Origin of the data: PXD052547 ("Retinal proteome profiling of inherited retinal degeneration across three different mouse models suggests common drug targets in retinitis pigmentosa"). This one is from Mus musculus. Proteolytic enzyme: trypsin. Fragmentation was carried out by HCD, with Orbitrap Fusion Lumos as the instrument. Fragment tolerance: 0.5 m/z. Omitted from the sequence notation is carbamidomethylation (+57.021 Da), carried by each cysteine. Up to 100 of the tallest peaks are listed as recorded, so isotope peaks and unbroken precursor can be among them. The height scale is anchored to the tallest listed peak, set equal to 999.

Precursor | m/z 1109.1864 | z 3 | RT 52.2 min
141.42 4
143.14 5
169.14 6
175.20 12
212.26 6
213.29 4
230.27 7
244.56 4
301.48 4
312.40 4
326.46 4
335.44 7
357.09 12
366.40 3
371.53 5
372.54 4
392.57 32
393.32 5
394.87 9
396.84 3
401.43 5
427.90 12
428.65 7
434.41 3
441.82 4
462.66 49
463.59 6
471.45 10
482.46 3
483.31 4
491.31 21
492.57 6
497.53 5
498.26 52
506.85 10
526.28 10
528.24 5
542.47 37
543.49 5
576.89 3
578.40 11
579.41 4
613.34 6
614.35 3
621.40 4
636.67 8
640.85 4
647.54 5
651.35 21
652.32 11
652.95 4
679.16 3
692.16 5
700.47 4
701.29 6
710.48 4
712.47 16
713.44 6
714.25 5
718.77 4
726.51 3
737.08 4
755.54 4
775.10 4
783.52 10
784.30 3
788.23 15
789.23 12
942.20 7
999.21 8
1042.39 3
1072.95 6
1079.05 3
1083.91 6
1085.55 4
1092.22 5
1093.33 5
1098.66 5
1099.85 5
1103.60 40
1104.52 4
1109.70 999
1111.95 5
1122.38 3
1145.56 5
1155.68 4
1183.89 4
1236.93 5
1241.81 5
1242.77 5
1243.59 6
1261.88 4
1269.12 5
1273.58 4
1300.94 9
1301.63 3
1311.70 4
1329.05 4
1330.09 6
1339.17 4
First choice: RPAASSAAAASAAASSPAGGGGEAQELLEHCGVCR at M+1
Chance of being right: 80%
Competing matches: RPAASSAAAASAAASSPAGGGGEAQ(+0.98)ELLEHCGVCR (5%)
Deamidation and a 13C precursor both add about 1 Da.
Protein: Transcription intermediary factor 1-beta (Trim28, Q62318) | Taxon: Mus musculus | Observed mass: 3324.537 Da (M+1 peak)
Peak identities (best match):
175.20  y1
392.57  b9 2+
394.87  y6 2+
427.90  b10 2+
434.41  y3
471.45  b11 2+
483.31  b5
491.31  y4
506.85  b12 2+
542.47  b13 2+
621.40  b15 2+
651.35  y5
652.32  y5 isotope
712.47  b8
713.44  b8 isotope
755.54  a9
783.52  b9
999.21  y19 2+
1042.39  y20 2+
1241.81  b15
1269.12  b29 2+
1311.70  b16-NH3